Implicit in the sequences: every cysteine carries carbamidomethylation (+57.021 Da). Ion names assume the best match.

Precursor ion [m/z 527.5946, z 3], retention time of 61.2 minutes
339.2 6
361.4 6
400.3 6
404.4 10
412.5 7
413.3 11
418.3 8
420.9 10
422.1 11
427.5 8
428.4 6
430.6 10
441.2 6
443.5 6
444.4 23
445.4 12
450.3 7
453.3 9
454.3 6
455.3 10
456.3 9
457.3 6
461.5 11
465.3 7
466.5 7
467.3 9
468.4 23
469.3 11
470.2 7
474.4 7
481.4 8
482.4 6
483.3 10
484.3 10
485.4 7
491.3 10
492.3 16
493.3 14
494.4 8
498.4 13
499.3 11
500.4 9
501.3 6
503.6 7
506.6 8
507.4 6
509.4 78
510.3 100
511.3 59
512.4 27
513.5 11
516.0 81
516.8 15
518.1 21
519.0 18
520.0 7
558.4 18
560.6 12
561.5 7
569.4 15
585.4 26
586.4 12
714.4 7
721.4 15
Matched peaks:
444.4: y4
721.4: y6 +YN
418.3: y7^2+ +N
569.4: b10^2+
483.3: b4-18
558.4: y5 or b5
Possible identities:
1) IYHSGSTNYNPSLK (0.99)
Mods: none
Chemical formula: C70H105N19O23
Calculated mass: 1579.7631 Da
Error: -0.7 ppm
Bonds covered: 3 of 13
Source protein: Immunoglobulin heavy variable 4-4 (IGHV4-4, A0A075B6R2)
Position in protein: 71-84
Organism: Homo sapiens
Neutral mass: 1579.762 Da

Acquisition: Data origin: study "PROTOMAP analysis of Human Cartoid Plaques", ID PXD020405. Species: Homo sapiens. The sample: material: carotid atherosclerotic plaque tissue; clinical group: carotid atherosclerosis; method: SDS-PAGE in-gel tryptic digest, label-free LC-MS/MS; fraction: gel band 11. Protein digestion was performed with trypsin. Peptides were fragmented with CID. Fragment tolerance: 0.5 m/z.